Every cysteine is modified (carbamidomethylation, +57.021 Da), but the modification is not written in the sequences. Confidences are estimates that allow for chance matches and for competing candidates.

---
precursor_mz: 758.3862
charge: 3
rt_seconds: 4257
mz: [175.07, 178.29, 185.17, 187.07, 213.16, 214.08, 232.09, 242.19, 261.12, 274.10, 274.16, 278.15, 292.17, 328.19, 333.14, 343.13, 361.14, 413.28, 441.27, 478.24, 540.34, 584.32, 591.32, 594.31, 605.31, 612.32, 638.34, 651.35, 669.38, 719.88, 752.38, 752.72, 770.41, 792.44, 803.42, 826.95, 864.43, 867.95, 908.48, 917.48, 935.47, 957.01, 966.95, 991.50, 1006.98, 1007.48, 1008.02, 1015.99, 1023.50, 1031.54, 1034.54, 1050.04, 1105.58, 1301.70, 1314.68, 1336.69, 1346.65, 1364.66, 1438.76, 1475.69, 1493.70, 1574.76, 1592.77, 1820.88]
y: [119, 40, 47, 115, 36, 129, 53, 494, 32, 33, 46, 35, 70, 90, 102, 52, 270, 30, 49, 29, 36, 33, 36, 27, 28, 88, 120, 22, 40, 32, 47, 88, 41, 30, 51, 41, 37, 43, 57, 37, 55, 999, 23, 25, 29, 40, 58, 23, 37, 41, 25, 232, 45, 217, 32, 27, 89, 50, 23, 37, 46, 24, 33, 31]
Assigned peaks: y2 +MK 278.15; y4 +AE 478.24; y5 +L 591.32; y7 +CI 864.43; y8 +A 935.47; y9 +V 1034.54; y10 +A 1105.58; y12 +PV 1301.70; y12²⁺ 651.35; y13 +H 1438.76; y13²⁺ 719.88; y14²⁺ +T 770.41; y15²⁺ +I 826.95; y16²⁺ +Y 908.48; y17²⁺ +P 957.01; y19²⁺ +GE 1050.04; b2 +SS 175.07; b3 +G 232.09; b4 +E 361.14; y2-NH3 261.12; b3-H2O 214.08; b4-H2O 343.13; a4 333.14; prec-H2O³⁺ 752.38; prec-NH3³⁺ 752.72; int. GE 187.07; int. SGE 274.10; int. PYITH 612.32
Leading candidate: SSGEPYITHPVAVACILAEMK
Est. probability: 0.99
Theoretical neutral mass: 2272.1232 Da | Precursor error: +6.0 ppm | Matched intensity: 61% | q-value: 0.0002 | Protein: Guanosine-3',5'-bis(diphosphate) 3'-pyrophosphohydrolase (spoT, P0AG25) | Residues: 40-60 | Protein's organism: Escherichia coli | Observed mass: 2272.137 Da | Stretches of unproven order: P10-V11, C15-I16, A18-E19, M20-K21

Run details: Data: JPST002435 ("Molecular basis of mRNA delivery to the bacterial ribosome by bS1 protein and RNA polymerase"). The sample originates from Escherichia coli. The study examines how the 30S ribosomal subunit is recruited to mRNAs by ribosomal protein bS1 and RNA polymerase, combining cryo-EM, single-molecule fluorescence and whole-cell cross-linking mass spectrometry. These runs are peptide size-exclusion fractions of one cross-linked E. coli sample enriched by RNA polymerase (RpoB) pull-down, each injected once or twice. Conditions of this sample: fraction: peptide SEC fraction 8. Protease used: trypsin. The measurements used Orbitrap Fusion Lumos as the mass spectrometer and HCD for fragmentation.